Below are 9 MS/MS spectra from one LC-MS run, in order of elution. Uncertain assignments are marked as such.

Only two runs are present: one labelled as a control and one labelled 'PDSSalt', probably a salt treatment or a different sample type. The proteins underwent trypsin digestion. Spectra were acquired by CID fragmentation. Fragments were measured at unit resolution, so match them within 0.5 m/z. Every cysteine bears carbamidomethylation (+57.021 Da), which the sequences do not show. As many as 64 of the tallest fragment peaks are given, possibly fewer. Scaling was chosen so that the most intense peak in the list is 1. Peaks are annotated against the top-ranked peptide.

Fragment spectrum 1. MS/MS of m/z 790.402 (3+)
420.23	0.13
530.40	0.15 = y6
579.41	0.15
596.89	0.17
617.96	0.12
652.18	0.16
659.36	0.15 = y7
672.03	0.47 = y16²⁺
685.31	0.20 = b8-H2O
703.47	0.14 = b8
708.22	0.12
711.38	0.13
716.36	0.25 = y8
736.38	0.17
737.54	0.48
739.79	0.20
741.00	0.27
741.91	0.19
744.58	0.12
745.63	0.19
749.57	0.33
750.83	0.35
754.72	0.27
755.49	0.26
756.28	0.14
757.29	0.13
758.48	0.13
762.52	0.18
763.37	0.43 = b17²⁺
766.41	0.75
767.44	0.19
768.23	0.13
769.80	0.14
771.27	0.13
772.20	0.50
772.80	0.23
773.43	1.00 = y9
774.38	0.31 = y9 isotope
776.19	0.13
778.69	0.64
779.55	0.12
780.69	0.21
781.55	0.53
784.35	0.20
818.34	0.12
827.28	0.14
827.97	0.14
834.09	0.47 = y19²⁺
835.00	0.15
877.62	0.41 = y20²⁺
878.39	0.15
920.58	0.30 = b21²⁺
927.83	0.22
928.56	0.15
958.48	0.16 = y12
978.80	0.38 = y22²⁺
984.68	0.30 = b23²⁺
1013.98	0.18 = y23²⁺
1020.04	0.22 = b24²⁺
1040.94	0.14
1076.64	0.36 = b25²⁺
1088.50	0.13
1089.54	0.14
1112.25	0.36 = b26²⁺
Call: AAEAATTSVPKPSAEGGAGGEGAALAK (99%)
Calculated mass: 2368.1870 Da
Bonds covered: 15 of 26

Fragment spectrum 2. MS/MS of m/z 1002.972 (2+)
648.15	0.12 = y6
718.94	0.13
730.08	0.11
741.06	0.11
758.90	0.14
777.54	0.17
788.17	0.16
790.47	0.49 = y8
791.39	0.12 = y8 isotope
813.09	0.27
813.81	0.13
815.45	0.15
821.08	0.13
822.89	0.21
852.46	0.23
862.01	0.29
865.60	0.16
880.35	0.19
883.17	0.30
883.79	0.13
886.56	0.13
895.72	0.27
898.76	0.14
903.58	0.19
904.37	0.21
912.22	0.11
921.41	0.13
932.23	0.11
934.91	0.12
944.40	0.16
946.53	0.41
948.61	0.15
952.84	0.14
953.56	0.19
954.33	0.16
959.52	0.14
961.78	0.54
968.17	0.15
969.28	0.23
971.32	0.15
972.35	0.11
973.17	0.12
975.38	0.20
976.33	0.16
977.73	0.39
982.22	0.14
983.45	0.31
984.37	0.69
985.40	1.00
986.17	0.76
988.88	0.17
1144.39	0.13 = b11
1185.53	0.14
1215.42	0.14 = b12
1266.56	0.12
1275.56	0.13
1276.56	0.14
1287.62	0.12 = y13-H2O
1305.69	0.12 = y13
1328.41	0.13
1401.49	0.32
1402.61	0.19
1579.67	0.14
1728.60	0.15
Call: KDAAEGQESEVAAAATEEAK (90%)
Calculated mass: 2003.9284 Da
Bonds covered: 4 of 19

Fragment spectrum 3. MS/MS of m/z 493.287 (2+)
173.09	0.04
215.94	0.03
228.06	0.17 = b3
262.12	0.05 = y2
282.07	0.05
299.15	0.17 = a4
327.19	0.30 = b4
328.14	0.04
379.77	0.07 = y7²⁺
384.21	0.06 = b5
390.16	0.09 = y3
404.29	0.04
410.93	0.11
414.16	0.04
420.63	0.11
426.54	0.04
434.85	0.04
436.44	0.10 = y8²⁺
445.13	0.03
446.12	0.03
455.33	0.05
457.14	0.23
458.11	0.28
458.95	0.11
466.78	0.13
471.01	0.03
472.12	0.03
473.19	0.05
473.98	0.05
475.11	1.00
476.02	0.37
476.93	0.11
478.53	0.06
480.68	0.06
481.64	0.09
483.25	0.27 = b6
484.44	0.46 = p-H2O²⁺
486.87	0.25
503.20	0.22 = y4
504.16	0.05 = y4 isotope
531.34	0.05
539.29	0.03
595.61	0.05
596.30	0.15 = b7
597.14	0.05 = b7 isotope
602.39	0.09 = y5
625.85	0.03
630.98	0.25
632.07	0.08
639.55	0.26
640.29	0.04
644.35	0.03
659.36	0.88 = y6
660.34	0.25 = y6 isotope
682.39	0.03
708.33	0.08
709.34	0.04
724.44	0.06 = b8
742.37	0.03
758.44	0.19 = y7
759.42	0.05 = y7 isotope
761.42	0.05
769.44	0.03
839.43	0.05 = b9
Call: GGLVGVIQDK (99%)
Calculated mass: 984.5604 Da
Bonds covered: 8 of 9

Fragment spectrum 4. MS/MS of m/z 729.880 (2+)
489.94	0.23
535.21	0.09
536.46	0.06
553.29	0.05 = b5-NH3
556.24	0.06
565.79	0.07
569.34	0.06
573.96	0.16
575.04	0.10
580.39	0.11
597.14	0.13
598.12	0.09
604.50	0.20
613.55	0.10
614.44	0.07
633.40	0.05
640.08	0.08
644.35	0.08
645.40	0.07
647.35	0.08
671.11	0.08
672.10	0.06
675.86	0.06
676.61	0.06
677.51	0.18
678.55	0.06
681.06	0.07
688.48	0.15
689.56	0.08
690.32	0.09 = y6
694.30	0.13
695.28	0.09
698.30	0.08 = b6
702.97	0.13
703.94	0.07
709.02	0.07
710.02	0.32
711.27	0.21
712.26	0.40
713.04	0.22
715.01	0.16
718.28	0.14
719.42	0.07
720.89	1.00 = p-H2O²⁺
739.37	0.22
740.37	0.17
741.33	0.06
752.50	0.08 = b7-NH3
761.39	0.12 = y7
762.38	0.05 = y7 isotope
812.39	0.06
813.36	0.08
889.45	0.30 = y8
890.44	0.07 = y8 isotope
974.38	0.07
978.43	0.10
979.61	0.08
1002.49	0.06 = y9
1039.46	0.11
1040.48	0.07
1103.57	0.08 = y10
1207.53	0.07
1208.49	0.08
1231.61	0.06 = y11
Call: QVQTLQADLESAR (99%)
Calculated mass: 1457.7474 Da
Bonds covered: 6 of 12

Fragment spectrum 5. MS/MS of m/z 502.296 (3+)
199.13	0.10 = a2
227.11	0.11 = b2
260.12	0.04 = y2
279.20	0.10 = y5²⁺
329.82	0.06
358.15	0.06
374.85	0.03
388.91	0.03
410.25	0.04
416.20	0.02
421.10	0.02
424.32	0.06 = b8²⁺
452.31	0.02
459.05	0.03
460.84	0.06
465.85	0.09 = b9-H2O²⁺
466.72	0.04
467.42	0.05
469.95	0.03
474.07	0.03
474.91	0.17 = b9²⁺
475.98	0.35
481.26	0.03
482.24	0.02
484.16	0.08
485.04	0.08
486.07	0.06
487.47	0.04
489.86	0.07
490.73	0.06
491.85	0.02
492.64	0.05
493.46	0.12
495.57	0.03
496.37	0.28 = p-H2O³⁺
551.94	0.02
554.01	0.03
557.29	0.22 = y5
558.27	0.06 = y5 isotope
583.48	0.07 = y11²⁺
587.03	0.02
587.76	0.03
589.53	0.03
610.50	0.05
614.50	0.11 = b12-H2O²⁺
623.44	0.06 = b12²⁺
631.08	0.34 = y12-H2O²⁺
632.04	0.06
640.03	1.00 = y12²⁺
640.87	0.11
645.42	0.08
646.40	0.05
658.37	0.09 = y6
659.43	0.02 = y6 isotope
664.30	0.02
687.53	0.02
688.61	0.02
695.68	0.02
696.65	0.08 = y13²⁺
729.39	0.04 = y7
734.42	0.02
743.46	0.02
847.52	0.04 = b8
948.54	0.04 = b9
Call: LILAHDLATPAELK (50%); or LLLAHDLATPAELK (50%)
The sequence fits with Ile and with Leu.

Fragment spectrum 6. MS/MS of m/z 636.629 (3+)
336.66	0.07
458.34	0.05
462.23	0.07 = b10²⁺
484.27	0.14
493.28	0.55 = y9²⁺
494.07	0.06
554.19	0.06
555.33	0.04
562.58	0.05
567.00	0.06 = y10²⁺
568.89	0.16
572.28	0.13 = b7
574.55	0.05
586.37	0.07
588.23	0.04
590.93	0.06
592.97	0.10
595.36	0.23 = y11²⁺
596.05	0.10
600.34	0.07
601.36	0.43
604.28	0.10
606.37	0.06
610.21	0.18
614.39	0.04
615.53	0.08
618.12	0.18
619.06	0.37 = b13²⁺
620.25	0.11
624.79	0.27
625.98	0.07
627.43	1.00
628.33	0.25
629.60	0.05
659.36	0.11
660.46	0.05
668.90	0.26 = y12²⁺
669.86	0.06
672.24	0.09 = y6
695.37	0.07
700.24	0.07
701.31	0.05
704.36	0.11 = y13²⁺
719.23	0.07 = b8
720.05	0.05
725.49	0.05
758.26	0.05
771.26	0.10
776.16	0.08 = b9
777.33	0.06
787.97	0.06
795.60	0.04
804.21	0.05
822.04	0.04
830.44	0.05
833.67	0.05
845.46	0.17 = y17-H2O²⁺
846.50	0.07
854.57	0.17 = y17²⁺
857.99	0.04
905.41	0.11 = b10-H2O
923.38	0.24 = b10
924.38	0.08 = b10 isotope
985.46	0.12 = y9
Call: SIDGGAAFGFPDTPEEAAR (90%)
Calculated mass: 1906.8697 Da
Bonds covered: 7 of 18

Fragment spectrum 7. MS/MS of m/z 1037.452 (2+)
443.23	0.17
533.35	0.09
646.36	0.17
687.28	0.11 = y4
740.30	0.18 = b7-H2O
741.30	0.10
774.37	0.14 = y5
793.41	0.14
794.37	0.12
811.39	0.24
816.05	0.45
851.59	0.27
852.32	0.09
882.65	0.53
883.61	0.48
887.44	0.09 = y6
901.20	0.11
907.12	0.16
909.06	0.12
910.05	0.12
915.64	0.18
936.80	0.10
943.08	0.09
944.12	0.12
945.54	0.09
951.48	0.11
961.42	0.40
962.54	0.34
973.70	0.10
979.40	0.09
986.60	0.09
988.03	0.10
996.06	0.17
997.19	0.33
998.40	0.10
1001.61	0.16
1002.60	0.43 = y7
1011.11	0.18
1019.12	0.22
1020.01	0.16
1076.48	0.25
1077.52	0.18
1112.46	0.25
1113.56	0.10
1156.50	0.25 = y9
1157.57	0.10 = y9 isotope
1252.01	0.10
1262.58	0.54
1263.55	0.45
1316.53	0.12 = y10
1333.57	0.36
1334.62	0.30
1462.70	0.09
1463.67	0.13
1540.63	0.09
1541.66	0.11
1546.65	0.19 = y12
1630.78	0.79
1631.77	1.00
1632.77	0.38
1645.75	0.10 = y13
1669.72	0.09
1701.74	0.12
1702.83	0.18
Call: NSQVVDDCPGDLSYWYR (90%)
Calculated mass: 2072.8898 Da
Bonds covered: 8 of 16

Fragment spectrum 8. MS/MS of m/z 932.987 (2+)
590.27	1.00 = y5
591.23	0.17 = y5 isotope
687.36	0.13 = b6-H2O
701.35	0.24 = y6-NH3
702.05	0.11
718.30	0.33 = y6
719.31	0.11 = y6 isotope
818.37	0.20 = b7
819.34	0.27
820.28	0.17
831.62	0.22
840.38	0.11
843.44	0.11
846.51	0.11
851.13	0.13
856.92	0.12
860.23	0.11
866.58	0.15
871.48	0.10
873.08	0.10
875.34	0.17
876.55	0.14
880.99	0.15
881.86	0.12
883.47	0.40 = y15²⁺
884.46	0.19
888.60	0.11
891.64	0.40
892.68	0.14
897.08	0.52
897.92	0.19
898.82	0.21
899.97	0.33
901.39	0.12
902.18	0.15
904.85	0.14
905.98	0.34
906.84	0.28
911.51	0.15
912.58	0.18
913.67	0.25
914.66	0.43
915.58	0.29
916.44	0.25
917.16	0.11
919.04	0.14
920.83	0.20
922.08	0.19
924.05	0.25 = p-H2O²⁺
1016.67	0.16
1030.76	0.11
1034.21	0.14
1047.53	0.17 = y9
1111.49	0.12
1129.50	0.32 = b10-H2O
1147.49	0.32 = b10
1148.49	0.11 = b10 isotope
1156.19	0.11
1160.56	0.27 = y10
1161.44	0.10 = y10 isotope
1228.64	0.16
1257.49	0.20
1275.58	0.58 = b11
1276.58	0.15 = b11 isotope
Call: VTEDFILDTIQPAFQK (90%)
Calculated mass: 1863.9618 Da
Bonds covered: 5 of 15

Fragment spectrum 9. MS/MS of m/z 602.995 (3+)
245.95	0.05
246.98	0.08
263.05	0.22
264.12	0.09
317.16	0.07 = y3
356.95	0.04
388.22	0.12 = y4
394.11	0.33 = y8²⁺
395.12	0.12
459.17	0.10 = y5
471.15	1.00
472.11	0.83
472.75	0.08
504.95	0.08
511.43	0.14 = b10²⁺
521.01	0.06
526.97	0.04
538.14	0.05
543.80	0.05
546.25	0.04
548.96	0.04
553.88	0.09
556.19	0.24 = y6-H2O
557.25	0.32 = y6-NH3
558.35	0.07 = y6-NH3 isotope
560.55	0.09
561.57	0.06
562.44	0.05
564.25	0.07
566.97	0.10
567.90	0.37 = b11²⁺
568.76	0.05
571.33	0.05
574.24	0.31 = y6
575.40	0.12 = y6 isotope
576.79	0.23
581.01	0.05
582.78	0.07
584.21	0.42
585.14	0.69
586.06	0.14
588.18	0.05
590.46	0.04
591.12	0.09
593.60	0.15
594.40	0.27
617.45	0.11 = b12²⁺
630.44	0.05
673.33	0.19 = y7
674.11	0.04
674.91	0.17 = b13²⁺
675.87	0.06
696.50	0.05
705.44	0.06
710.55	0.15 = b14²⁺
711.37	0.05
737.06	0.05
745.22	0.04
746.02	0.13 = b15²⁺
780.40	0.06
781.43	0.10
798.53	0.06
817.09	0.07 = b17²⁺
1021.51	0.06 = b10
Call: IDLTHAALDALVDAAAAR (99%)
Calculated mass: 1805.9636 Da
Bonds covered: 7 of 17